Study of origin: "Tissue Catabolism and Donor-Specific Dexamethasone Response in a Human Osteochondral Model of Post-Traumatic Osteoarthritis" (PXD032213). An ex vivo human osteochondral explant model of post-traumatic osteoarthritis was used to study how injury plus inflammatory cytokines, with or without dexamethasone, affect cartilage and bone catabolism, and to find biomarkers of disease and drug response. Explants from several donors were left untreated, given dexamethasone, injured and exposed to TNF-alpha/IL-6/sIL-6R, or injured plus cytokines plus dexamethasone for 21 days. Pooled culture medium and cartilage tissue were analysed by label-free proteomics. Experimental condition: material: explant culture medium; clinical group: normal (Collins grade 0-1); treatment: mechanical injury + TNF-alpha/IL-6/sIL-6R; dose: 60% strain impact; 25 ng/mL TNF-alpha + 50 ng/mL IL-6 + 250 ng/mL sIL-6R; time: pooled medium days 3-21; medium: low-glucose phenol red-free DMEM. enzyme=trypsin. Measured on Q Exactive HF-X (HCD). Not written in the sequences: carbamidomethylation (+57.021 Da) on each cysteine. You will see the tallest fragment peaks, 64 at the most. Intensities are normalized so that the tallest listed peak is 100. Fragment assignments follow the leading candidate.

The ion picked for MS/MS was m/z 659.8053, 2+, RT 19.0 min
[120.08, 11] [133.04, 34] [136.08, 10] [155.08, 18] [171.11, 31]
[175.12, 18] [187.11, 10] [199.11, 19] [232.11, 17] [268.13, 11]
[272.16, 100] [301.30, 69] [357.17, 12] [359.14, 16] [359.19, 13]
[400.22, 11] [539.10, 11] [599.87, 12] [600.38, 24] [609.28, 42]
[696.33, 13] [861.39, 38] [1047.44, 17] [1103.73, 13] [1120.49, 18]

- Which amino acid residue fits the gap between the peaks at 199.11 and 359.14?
  The peaks are 160.03 apart, matching cysteine (C) with carbamidomethylation with residue mass 160.03.

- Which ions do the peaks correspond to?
  272.16 y_3; 359.19 y_4; 861.39 y_9; 1120.49 y_11; 609.28 y_12^2+; 199.11 b_2; 359.14 b_3; 1047.44 b_10; 171.11 a_2; 155.08 internal PG; 400.22 internal VGDK; 133.04 imm C(cam)

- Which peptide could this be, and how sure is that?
  TPCVGDKDSSPGV (0.99)

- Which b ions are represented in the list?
  b2, b3 and b10.

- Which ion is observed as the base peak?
  For m/z 272.16, the assignment is y_3: the last 3 residues (PGV), charge 1+.